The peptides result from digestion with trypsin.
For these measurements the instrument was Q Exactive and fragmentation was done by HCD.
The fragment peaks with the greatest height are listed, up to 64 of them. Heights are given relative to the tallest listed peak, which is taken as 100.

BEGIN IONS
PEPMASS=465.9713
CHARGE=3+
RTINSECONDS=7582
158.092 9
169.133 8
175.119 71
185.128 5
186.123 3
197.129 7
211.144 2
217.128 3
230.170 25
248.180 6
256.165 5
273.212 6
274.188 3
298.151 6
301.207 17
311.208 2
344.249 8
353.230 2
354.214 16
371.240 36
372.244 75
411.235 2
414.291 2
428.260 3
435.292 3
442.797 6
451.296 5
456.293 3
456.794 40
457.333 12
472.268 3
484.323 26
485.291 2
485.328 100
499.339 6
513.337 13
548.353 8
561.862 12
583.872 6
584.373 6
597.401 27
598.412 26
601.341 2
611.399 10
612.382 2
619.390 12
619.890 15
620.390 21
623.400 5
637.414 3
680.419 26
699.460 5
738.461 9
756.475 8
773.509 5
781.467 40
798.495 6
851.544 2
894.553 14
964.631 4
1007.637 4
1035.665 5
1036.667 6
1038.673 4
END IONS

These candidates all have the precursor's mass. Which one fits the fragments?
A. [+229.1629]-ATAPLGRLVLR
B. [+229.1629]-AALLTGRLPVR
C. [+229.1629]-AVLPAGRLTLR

Answer: B
Matched b and y ions by option: 4 for A, 18 for B and 6 for C.

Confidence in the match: 0.99
Annotated peaks: b(3) = 485.33, b(2) = 372.24, y(1) = 175.12, b(7) 2+ = 456.79, y(7)-NH3 = 781.47, y(3) = 371.24, y(6)-NH3 = 680.42, b(4) = 598.41, y(4) = 484.32, tag ion = 230.17, b(1) = 301.21, y(3)-NH3 = 354.21, y(8)-NH3 = 894.55, b(8) 2+ = 513.34, a(3) = 457.33, b(9) 2+ = 561.86, b(10) 2+ = 611.40, y(1)-NH3 = 158.09, y(10) 2+ = 548.35, b(6) = 756.48, a(2) = 344.25, PV-CO internal = 169.13, PV internal = 197.13, a(1) = 273.21, y(7) = 798.50, y(5)-NH3 = 623.40, b(5) = 699.46, AL internal = 185.13, y(2) = 274.19, y(8) 2+ = 456.29, LTGR internal = 428.26, y(3) 2+ = 186.12, LP internal = 211.14, y(3)-H2O = 353.23